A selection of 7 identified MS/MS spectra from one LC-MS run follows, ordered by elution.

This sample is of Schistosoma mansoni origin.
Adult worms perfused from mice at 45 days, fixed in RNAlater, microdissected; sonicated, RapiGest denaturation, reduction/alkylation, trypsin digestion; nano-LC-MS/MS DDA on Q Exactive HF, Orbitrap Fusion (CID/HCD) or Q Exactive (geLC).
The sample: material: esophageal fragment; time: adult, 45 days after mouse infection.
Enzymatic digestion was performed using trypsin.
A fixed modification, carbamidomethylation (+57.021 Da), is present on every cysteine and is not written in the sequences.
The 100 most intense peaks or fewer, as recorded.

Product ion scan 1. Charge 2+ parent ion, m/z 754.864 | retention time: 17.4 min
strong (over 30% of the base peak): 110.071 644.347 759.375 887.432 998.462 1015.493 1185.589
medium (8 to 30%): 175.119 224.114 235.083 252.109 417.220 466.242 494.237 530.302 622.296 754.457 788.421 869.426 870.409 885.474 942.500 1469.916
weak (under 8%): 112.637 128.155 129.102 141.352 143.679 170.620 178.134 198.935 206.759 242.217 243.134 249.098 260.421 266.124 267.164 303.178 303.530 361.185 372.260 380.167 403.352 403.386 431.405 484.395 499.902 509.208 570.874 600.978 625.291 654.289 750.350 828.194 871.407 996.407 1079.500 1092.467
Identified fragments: immonium H = 110.071; y1 = 175.119; internal-NH-CO = 224.114; b2 = 243.134; internal-NH = 252.109; internal-HQ = 266.124; y2 = 303.178; internal-NHQ = 380.167; y3 = 417.220; a4 = 466.242; b4 = 494.237; internal-ENHQ = 509.208; y4 = 530.302; b5 = 622.296; y10-NH3++ = 625.291; y5 = 644.347; b6 = 750.350; y6 = 759.375; y7-H2O = 869.426; y7-NH3 = 870.409; y7-NH3 isotope = 871.407; y7 = 887.432; y8-NH3 = 998.462; y8 = 1015.493
Proposed sequence: IENHQQDNLNQR
Certainty: high, 99%
Modifications: none; Backbone bonds with an ion: 9 of 11; Protein: Calcium-transporting ATPase (A0A5K4FAG2); Organism: Schistosoma mansoni

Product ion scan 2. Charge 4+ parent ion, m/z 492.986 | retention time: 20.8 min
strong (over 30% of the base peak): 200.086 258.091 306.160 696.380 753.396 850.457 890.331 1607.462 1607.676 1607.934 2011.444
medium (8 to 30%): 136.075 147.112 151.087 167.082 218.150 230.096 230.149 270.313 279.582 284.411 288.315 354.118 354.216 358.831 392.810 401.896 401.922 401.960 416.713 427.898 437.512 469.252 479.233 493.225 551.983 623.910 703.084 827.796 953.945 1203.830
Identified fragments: y1 = 147.112; y2 = 218.150; b2 = 230.149; y4 = 469.252; y7 = 696.380; y8 = 753.396; y9 = 850.457
Proposed sequence: KTPCKPCSCPGGGLNHAK
Certainty: fairly high, 90%
Modifications: only the fixed ones; Backbone bonds with an ion: 7 of 17

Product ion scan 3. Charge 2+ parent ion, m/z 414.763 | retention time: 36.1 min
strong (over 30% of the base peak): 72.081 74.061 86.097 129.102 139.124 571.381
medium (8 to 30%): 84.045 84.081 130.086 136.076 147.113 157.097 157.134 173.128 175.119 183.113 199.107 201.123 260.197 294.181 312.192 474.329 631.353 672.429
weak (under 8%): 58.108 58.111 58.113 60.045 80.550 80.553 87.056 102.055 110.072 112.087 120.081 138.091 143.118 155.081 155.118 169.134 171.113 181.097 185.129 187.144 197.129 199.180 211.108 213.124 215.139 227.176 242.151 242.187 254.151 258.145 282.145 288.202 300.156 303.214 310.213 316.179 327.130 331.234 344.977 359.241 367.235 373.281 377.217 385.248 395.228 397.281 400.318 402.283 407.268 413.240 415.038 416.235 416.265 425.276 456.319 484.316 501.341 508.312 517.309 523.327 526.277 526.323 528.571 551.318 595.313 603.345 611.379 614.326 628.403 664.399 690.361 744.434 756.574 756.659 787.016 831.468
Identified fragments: immonium V = 72.081; immonium T = 74.061; immonium K-NH3 = 84.081; immonium L/I = 86.097; a2 = 129.102; y1-NH3 = 130.086; y1 = 147.113; b2 = 157.097; internal-TP-CO = 171.113; internal-VT-CO = 173.128; internal-TP-H2O = 181.097; internal-VT-H2O = 183.113; internal-TI-CO = 187.144; internal-TI-H2O = 197.129; internal-TP = 199.107; internal-IL-CO = 199.180; internal-VT = 201.123; internal-TI = 215.139; internal-IL = 227.176; y2-H2O = 242.187; b3 = 258.145; y2 = 260.197; internal-TPT-H2O = 282.145; internal-PTI-H2O = 294.181; internal-TPT = 300.156; internal-PTI = 312.192; y3 = 373.281; internal-TPTI = 413.240; internal-PTIL = 425.276; y4-H2O = 456.319; y4 = 474.329; b6-H2O = 551.318; y5 = 571.381; b7-H2O = 664.399; y6 = 672.429
Proposed sequence: GVTPTILK
Certainty: high, 99%
Modifications: none; Backbone bonds with an ion: 6 of 7

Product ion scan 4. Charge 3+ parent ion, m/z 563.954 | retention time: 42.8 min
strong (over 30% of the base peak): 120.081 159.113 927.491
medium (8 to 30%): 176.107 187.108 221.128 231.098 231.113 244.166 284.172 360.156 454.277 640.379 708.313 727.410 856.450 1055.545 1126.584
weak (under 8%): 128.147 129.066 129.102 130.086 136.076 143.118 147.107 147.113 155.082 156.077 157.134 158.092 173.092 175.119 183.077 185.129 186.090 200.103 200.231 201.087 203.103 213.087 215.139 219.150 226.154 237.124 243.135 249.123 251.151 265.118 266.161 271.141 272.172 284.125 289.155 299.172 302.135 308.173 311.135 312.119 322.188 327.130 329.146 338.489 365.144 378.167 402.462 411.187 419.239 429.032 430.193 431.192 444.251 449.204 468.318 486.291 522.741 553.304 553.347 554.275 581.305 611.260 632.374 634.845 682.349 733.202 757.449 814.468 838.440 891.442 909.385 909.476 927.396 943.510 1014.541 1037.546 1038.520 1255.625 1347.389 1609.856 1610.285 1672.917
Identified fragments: immonium F = 120.081; y1-H2O = 129.102; y1-NH3 = 130.086; y1 = 147.113; a2 = 159.113; internal-EA-CO = 173.092; internal-EA-H2O = 183.077; b2 = 187.108; internal-AQ = 200.103; internal-EA = 201.087; internal-TE-CO = 203.103; internal-TE-H2O = 213.087; internal-FT-CO = 221.128; internal-TE = 231.098; internal-FT-H2O = 231.113; internal-FT = 249.123; internal-LH = 251.151; y2-H2O = 266.161; internal-AQA = 271.141; internal-TEA-H2O = 284.125; y2 = 284.172; internal-TEA = 302.135; internal-GLH = 308.173; internal-EAQ-H2O = 311.135; internal-EAQ = 329.146; internal-FTE-H2O = 360.156; internal-FTE = 378.167; internal-TEAQ = 430.193; internal-FTEA = 449.204; y4 = 454.277; y5 = 553.347; y6 = 640.379; y7 = 727.410; y8-H2O = 838.440; y8 = 856.450; y9-H2O = 909.476; y9 = 927.491; y10-H2O = 1037.546; y10-NH3 = 1038.520; y10 = 1055.545; y11 = 1126.584; y12 = 1255.625
Proposed sequence: SVFTEAQAESSVGLHK
Certainty: high, 99%
Modifications: none; Backbone bonds with an ion: 12 of 15; Protein: Putative sorting and assembly machinery (Sam50) protein (A0A3Q0KSI1); Organism: Schistosoma mansoni

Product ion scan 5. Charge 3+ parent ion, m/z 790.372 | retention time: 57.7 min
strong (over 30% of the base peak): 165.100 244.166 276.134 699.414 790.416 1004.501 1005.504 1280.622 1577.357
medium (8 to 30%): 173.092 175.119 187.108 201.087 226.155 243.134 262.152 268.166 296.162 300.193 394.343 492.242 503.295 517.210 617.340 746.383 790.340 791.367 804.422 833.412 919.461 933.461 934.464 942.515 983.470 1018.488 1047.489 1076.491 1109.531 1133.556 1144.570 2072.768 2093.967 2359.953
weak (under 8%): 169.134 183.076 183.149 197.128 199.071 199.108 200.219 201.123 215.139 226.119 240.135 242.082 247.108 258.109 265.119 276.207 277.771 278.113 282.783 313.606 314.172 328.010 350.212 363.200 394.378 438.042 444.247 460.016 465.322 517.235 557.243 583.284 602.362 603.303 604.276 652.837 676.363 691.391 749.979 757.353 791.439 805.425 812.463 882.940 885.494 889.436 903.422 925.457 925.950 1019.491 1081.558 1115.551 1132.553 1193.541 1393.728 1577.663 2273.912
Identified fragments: y1 = 175.119; y2 = 262.152; b2 = 276.134; y4 = 503.295; y5 = 617.340; y6 = 746.383; y7 = 833.412; y15++ = 925.457; y17++ = 1047.489; y9 = 1076.491; y17 = 2093.967
Proposed sequence: FQEDLFERLDNESENQLSR
Certainty: high, 99%
Modifications: none; Backbone bonds with an ion: 9 of 18; Protein: CDK5RAP3-like protein (A0A5K4F2G9); Organism: Schistosoma mansoni

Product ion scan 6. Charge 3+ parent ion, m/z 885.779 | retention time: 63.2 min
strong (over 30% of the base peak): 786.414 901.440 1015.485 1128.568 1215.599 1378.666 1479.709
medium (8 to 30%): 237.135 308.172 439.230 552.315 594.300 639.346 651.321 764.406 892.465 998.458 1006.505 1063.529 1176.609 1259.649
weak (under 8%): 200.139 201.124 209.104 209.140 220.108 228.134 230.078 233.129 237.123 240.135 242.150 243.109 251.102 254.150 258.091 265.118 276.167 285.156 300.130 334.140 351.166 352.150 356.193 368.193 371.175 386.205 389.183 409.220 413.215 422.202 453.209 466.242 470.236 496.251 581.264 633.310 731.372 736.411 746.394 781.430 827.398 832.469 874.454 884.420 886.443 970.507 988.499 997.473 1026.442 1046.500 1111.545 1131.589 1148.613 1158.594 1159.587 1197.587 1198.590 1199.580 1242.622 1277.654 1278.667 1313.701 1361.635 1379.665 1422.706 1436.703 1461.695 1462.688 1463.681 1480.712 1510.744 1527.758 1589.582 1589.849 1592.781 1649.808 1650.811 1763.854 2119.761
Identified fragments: internal-LN-CO = 200.139; internal-SL = 201.124; internal-HA = 209.104; a2 = 209.140; internal-LN = 228.134; internal-ND = 230.078; internal-TY-CO = 237.123; b2 = 237.135; internal-LQ = 242.150; internal-QN = 243.109; internal-YS = 251.102; internal-TY = 265.118; y2 = 276.167; internal-NGL = 285.156; internal-QNG = 300.130; b3 = 308.172; internal-TYS-H2O = 334.140; internal-TYS = 352.150; internal-LQN = 356.193; internal-NGLT = 386.205; b4 = 409.220; internal-GLQN = 413.215; y3-NH3 = 422.202; y3 = 439.230; b5 = 466.242; y4 = 552.315; b6 = 594.300; b7-H2O = 633.310; y5 = 639.346; b7 = 651.321; a8 = 736.411; b8-H2O = 746.394; b8 = 764.406; y6 = 786.414; b9-H2O = 874.454; b9 = 892.465; y7 = 901.440; b10-H2O = 988.499; y8-H2O = 997.473; y8-NH3 = 998.458; b10 = 1006.505; y8 = 1015.485; b11-NH3 = 1046.500; b11 = 1063.529; y9-NH3 = 1111.545; y9 = 1128.568; a12 = 1148.613; b12-H2O = 1158.594; b12-NH3 = 1159.587; b12 = 1176.609; y10-H2O = 1197.587; y10-H2O isotope = 1198.590; y10 = 1215.599; b13-H2O = 1259.649; b13 = 1277.654; b13 isotope = 1278.667; y11-NH3 = 1361.635; y11 = 1378.666; y11 isotope = 1379.665; b14-H2O = 1422.706; y12-H2O = 1461.695; y12-NH3 = 1462.688; y12-NH3 isotope = 1463.681; y12 = 1479.709; y12 isotope = 1480.712; b15 = 1527.758; y13 = 1592.781; y14 = 1649.808; y14 isotope = 1650.811; y15 = 1763.854
Proposed sequence: VHATGQGLQNGLTYSLNDFSIYTR
Certainty: high, 99%
Modifications: none; Backbone bonds with an ion: 21 of 23

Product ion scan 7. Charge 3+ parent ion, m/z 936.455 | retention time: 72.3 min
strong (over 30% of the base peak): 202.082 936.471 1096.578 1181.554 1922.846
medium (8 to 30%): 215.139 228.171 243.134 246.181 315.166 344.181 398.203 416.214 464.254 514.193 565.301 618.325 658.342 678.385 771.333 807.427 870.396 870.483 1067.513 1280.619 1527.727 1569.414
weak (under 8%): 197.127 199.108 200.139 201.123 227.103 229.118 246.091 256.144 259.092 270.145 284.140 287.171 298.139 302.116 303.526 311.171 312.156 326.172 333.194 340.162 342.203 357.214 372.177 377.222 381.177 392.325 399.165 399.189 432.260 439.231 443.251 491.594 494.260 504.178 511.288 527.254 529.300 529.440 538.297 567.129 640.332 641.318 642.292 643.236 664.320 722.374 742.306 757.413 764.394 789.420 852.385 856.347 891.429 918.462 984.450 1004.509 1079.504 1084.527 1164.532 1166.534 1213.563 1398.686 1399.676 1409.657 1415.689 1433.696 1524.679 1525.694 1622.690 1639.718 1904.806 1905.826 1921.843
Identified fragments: internal-IT-H2O = 197.127; internal-EV-CO = 201.123; b2 = 202.082; internal-IT = 215.139; y2-H2O = 228.171; internal-EV = 229.118; internal-LE = 243.134; internal-NM = 246.091; y2 = 246.181; internal-PW-CO = 256.144; internal-EE = 259.092; internal-PW = 284.140; a3 = 287.171; b3-NH3 = 298.139; b3 = 315.166; internal-TLE-H2O = 326.172; internal-LEV = 342.203; internal-TLE = 344.181; internal-EVK = 357.214; internal-EEL = 372.177; y3 = 377.222; b4-H2O = 398.203; internal-PWD = 399.165; b4-NH3 = 399.189; b4 = 416.214; b8++ = 443.251; y4 = 464.254; internal-NMEE = 504.178; b5-H2O = 511.288; internal-PWDD = 514.193; b5 = 529.300; y5 = 565.301; b6-H2O = 640.332; b6-NH3 = 641.318; internal-PWDDE = 643.236; b6 = 658.342; y6 = 678.385; internal-PWDDEV = 742.306; b7 = 757.413; y7-H2O = 789.420; y7 = 807.427; y8-H2O = 918.462; y9 = 1067.513; y10-NH3 = 1164.532; y10 = 1181.554; y11 = 1280.619; b12 = 1398.686; y12 = 1409.657; y13 = 1524.679; y13 isotope = 1525.694; b13 = 1527.727; y14-NH3 = 1622.690; y14 = 1639.718; y16 = 1922.846
Proposed sequence: SNITLEVKPWDDEVNMEELTSMVK
Certainty: high, 99%
Modifications: none; Backbone bonds with an ion: 19 of 23; Protein: Putative elongation factor-1 beta,delta (A0A3Q0KBP0); Organism: Schistosoma mansoni
Likely also present: GHEGNPLSVLCEVDGFPEPNQVVWK [z=3] - y2 = 333.194; y3 = 432.260; y7 = 870.483; b9 = 891.429; b10 = 1004.509; y9 = 1096.578; y12 = 1415.689